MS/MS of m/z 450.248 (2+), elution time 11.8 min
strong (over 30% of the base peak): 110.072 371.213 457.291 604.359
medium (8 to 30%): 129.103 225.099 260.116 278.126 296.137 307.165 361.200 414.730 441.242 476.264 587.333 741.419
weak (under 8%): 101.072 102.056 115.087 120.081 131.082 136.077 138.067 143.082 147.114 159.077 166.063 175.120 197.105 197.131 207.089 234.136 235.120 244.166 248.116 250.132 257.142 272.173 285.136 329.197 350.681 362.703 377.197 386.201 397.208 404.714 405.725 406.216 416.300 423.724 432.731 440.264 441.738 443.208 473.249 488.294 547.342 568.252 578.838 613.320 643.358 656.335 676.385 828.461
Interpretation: ASHFGRPK - 0.99
Molecular formula: C40H62N14O10 | Monoisotopic mass: 898.4773 Da | Matched intensity: 77% | Bond coverage: 6 of 7 | Protein: Phosphoglycerate kinase (pgk, A0A8S0WDY2) | Location: 58-65 | Protein's organism: Acididesulfobacillus acetoxydans | Neutral mass: 898.481 Da
Peak identities: y_5 (604.36); y_6 2+ (371.21); immonium H (110.07); y_4 (457.29); y_7 2+ (414.73); b_3 (296.14); y_1-H2O (129.10); b_3-H2O (278.13); y_6 (741.42); precursor-H2O 2+ (441.24); internal SH (225.10); internal FGR (361.20); y_5-NH3 (587.33); internal HF (285.14); precursor-NH3 2+ (441.74); internal HF-CO (257.14); y_2 (244.17); a_2 (131.08); y_6-NH3 2+ (362.70); b_2 (159.08); y_4-NH3 (440.26); immonium F (120.08); y_7-H2O 2+ (405.73); internal SH-CO (197.11); y_1 (147.11); b_6 (656.34); b_4 (443.21); internal SH-H2O (207.09); b_7 2+ (377.20); y_7-NH3 2+ (406.22)

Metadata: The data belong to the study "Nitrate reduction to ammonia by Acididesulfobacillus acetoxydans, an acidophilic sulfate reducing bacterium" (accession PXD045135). The sample was obtained from Acididesulfobacillus acetoxydans. Sample details: strain: DSM 29876; material: cells; medium: anoxic basal medium with glycerol and yeast extract; time: mid-exponential phase; treatment: sulfate as electron acceptor (20 mM sulfate). enzyme=trypsin. Fragmentation by HCD; spectra measured on Orbitrap Exploris 480.